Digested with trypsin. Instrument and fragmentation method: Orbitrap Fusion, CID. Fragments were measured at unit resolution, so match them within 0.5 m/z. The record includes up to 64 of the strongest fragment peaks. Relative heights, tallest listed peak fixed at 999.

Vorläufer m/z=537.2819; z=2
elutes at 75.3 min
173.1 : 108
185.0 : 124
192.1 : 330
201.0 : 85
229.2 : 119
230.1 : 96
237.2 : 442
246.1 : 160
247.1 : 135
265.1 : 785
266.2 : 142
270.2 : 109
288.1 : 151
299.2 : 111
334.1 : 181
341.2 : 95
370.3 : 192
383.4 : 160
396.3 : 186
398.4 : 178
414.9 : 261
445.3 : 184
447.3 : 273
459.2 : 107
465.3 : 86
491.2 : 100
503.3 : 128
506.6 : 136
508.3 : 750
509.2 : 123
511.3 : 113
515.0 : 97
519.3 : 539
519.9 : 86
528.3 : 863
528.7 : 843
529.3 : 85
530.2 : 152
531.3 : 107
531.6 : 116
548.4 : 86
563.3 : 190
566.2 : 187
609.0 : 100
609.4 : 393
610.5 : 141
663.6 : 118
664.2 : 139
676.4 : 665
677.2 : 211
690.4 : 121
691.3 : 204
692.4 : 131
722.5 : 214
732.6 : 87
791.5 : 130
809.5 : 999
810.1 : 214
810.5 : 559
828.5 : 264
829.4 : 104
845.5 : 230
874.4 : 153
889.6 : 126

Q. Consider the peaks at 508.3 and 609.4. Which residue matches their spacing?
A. The gap amounts to 101.1; the matching residue is threonine (T) at residue mass 101.0.

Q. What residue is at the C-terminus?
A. Arginine (R)

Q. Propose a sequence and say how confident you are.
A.
1. YTSLTGYLR [99%]

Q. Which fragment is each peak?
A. y(2) 288.1 | y(4) 508.3 | y(5) 609.4 | y(6) 722.5 | y(7) 809.5 | b(2) 265.1 | b(4) 465.3 | y(2)-H2O 270.2 | b(3)-H2O 334.1 | b(4)-H2O 447.3 | b(5)-H2O 548.4 | a(2) 237.2 | precursor-H2O++ 528.3 | y(4) isotope 509.2 | y(5) isotope 610.5

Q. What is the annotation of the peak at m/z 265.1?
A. The peak at m/z 265.1 is assigned to b(2), which represents the first 2 residues (YT), charge 1+.

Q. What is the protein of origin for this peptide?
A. PH domain-containing protein (AB1Y20_015106, A0AB34JZF2), residues 212 to 220.